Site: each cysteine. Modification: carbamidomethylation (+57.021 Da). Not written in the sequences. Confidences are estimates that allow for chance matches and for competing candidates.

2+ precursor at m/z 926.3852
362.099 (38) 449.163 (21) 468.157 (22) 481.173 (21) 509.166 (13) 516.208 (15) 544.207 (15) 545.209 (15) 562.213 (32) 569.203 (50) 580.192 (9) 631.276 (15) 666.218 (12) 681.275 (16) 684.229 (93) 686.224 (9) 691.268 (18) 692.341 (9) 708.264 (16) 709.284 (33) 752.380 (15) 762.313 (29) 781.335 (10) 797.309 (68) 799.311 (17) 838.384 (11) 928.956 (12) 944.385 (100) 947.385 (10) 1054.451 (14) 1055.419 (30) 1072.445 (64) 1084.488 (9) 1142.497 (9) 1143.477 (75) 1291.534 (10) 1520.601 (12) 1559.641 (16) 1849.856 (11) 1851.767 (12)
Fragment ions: nothing assigned
Likeliest peptide: not identified
Measured neutral mass: 1850.756 Da

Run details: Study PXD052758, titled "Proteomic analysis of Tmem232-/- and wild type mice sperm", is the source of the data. This sample is of Mus musculus origin. Sample conditions: material: sperm from caudal epididymis; time: 8 weeks old; multiplexed genotypes: Tmem232 knockout and wild type. The enzyme used for digestion was trypsin. MS instrument: timsTOF Pro. Where isotope peaks gave a fragment's charge, it was converted to its singly charged m/z.